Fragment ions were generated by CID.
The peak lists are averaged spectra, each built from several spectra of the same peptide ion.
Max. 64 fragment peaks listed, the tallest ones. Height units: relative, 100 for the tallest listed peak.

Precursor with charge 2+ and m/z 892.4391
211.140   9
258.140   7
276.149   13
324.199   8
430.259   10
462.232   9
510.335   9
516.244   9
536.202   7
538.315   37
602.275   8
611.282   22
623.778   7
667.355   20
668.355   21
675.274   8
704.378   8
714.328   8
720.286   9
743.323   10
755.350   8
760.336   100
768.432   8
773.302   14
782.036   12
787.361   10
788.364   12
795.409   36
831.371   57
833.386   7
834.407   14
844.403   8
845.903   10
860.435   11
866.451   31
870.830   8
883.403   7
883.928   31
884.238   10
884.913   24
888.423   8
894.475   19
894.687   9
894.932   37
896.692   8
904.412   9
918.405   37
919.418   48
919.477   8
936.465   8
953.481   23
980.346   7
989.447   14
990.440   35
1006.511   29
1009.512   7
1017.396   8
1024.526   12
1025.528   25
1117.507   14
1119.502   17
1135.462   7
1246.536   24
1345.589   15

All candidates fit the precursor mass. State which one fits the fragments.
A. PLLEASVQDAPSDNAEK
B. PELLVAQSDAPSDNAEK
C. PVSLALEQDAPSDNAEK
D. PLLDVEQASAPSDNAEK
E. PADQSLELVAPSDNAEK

D
The number of matched b and y ions is 7 for A, 5 for B, 6 for C, 17 for D and 5 for E.

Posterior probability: 99%
Fragment matches:
m/z 276.149: y2
m/z 760.336: y7
m/z 831.371: y8
m/z 918.405: y9
m/z 989.447: y10
m/z 1117.507: y11
m/z 1246.536: y12
m/z 623.778: y12++
m/z 1345.589: y13
m/z 787.361: y15++
m/z 211.140: b2
m/z 538.315: b5
m/z 667.355: b6
m/z 795.409: b7
m/z 866.451: b8
m/z 953.481: b9
m/z 1024.526: b10
m/z 258.140: y2-H2O
m/z 743.323: y7-NH3
m/z 936.465: b9-NH3
m/z 1006.511: b10-H2O
m/z 883.403: p-H2O++
m/z 883.928: p-NH3++